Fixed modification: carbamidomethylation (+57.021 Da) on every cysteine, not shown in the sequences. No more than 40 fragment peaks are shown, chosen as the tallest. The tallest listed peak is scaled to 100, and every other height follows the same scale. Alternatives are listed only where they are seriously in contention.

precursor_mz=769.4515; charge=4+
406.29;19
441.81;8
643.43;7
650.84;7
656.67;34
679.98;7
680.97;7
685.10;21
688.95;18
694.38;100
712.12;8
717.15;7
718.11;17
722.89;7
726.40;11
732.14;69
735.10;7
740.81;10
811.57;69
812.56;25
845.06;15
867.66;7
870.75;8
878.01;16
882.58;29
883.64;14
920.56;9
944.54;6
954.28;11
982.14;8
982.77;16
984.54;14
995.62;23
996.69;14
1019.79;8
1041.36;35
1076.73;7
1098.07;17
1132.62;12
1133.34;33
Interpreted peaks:
mz,ion
643.43,y6
811.57,y8
406.29,y8++
882.58,y9
441.81,y9++
995.62,y10
735.10,b14++
984.54,b19++
656.67,b19+++
694.38,b20+++
732.14,b21+++
1132.62,b22++
920.56,b27+++
982.14,b29+++
812.56,y8 isotope
883.64,y9 isotope
996.69,y10 isotope
Call: DKTKWGGKGVLKAVGNVNNIIAPAVVKANL
Est. probability: 0.90
Modified residues: none
Molecular formula: C139H236N40O38
Precursor error: +0.2 ppm
Matched intensity: 61%
From protein: Enolase 1-1 (eno101, P40370)
Residues: 53-82
Protein's organism: Schizosaccharomyces pombe
Residues the ladder does not order: D1-V14, G15-N19, P23-A24, V25-K27, A28-N29

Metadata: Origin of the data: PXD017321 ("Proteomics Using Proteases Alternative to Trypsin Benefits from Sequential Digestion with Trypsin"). Source species: Schizosaccharomyces pombe OY26. Experimental condition: strain: oy26; material: whole cell lysate; extract: in-gel digest with AspN. The proteins had been digested by Asp-N. Peptides were fragmented with CID and the spectra were recorded on LTQ Orbitrap Elite. Fragment masses are of low resolution, good to about 0.5 m/z.